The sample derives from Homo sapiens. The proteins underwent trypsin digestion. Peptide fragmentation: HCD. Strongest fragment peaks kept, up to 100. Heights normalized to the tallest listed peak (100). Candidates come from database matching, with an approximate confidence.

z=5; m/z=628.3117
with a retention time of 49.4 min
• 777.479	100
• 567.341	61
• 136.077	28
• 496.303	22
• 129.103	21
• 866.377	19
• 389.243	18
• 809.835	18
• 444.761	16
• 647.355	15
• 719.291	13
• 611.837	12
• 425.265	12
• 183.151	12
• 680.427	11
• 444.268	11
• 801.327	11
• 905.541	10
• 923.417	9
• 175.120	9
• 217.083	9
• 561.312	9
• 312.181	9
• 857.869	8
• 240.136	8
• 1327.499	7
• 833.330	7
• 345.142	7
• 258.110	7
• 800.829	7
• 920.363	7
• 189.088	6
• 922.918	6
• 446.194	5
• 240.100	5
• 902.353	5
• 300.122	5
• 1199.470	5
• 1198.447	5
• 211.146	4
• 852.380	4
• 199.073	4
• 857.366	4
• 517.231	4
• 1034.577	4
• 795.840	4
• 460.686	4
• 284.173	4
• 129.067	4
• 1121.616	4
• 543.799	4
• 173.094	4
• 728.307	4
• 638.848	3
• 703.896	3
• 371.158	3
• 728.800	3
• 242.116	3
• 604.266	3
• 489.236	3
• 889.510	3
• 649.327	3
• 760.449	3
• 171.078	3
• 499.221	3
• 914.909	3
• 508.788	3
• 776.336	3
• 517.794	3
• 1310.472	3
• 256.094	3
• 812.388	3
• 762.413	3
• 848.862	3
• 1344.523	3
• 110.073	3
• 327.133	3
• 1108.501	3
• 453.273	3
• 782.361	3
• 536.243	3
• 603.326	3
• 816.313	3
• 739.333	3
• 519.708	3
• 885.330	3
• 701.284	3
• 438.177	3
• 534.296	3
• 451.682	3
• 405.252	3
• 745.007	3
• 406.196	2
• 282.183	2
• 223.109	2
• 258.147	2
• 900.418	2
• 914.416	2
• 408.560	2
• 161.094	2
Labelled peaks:
| m/z | ion |
|---|---|
| 175.120 | y1 +R |
| 312.181 | y2 +H |
| 425.265 | y3 +L |
| 496.303 | y4 +A |
| 567.341 | y5 +A |
| 284.173 | y5²⁺ |
| 680.427 | y6 +I |
| 777.479 | y7 +P |
| 389.243 | y7²⁺ |
| 905.541 | y8 +Q |
| 453.273 | y8²⁺ |
| 1034.577 | y9 +E |
| 517.794 | y9²⁺ |
| 1121.616 | y10 +S |
| 561.312 | y10²⁺ |
| 611.837 | y11²⁺ +T |
| 647.355 | y12²⁺ +A |
| 703.896 | y13²⁺ +I |
| 489.236 | b5 |
| 604.266 | b6 +D |
| 719.291 | b7 +D |
| 833.330 | b8 +N |
| 920.363 | b9 +S |
| 460.686 | b9²⁺ |
| 1198.447 | b11 +YD |
| 1327.499 | b12 +E |
| 728.307 | b13²⁺ +K |
| 809.835 | b14²⁺ +Y |
| 866.377 | b15²⁺ +L |
| 922.918 | b16²⁺ +I |
| 745.007 | b20³⁺ |
| 760.449 | y7-NH3 |
| 444.761 | y8-NH3²⁺ |
| 508.788 | y9-H2O²⁺ |
| 603.326 | y11-NH3²⁺ |
| 638.848 | y12-NH3²⁺ |
| 256.094 | b3-H2O |
| 701.284 | b7-H2O |
| 816.313 | b8-NH3 |
| 902.353 | b9-H2O |
| 451.682 | b9-H2O²⁺ |
| 1310.472 | b12-NH3 |
| 800.829 | b14-H2O²⁺ |
| 801.327 | b14-NH3²⁺ |
| 857.366 | b15-H2O²⁺ |
| 857.869 | b15-NH3²⁺ |
| 914.416 | b16-NH3²⁺ |
| 1108.501 | b20-NH3²⁺ |
| 161.094 | int. TS-CO |
| 171.078 | int. TS-H2O |
| 173.094 | int. AT |
| 183.151 | int. PI-CO |
| 189.088 | int. TS |
| 199.073 | int. SE-H2O |
| 211.146 | int. PI |
| 217.083 | int. SE |
| 240.100 | int. EQ-H2O |
| 240.136 | int. EK-H2O |
| 258.110 | int. EQ |
| 258.147 | int. EK |
| 282.183 | int. PIA |
| 327.133 | int. SEQ-H2O |
| 345.142 | int. SEQ |
| 405.252 | int. KYL |
| 446.194 | int. KSDD |
| 534.296 | int. EKYL |
| 536.243 | int. YDEK |
| 110.073 | H immonium |
| 136.077 | Y immonium |
| 914.909 | b16-NH3²⁺ M+1 |
| 923.417 | b16²⁺ M+1 |
Sequences that fit: {"GSEKSDDNSYDEKYLIATSEQPIAALHR": "99%"}
PTMs: none
Monoisotopic mass: 3136.4949 Da
Precursor error: +8.7 ppm
Bonds covered: 22 of 27
Observed mass: 3136.522 Da
Residues whose order the peaks leave open: G1-S5, Y10-D11